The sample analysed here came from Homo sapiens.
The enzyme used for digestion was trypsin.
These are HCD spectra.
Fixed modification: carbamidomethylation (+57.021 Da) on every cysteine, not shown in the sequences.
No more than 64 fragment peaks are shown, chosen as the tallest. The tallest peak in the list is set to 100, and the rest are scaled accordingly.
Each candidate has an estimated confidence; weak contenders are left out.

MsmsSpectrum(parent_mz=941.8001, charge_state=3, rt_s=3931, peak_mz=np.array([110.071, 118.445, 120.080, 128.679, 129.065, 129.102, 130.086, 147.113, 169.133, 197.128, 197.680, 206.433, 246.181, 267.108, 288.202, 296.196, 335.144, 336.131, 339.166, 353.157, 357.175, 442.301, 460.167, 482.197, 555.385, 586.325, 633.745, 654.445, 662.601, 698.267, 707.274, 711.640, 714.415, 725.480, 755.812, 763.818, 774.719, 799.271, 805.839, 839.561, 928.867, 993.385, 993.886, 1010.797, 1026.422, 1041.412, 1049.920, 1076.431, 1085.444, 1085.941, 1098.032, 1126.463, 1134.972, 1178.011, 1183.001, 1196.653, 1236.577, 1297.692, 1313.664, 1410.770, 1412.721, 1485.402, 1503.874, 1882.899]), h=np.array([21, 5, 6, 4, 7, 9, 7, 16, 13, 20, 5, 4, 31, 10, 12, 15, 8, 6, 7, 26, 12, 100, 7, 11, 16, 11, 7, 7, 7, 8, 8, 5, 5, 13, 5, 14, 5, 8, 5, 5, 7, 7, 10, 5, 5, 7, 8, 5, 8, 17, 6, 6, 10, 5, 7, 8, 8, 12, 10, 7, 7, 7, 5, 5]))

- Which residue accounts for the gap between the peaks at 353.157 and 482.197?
  The difference is 129.040, which corresponds to glutamate (E), residue mass 129.043.

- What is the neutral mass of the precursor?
  That works out to 2822.378 Da: (m/z − 1.00728) × 3.

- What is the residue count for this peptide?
  Residue count: 25.

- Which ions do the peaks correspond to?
  147.11 [y_1+], 246.18 [y_2+], 442.30 [y_4+], 555.39 [y_5+], 654.45 [y_6+], 725.48 [y_7+], 353.16 [b_3+], 482.20 [b_4+], 799.27 [b_7+], 633.75 [b_11++], 707.27 [b_12++], 763.82 [b_13++], 928.87 [b_16++], 993.39 [b_17++], 1085.44 [b_19++], 1134.97 [b_20++], 129.10 [y_1-H2O+], 130.09 [y_1-NH3+], 335.14 [b_3-H2O+], 336.13 [b_3-NH3+], 698.27 [b_12-H2O++], 805.84 [b_14-NH3++], 1041.41 [b_18-NH3++], 1126.46 [b_20-NH3++], 1183.00 [b_21-NH3++], 169.13 [PV-CO internal], 197.13 [PV internal], 267.11 [HE internal], 296.20 [PVV internal], 110.07 [imm(H)], 120.08 [imm(F)], 993.89 [b_17++ 13C], 1085.94 [b_19++ 13C]

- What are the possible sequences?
  TNHEDSDKDHSFLTNDELAVLPVVK
Est. probability: 99%

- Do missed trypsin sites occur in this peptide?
  1 altogether: after K8.

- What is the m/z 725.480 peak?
  Ion y_7+ is the peak at m/z 725.480: the last 7 residues (AVLPVVK), charge 1+.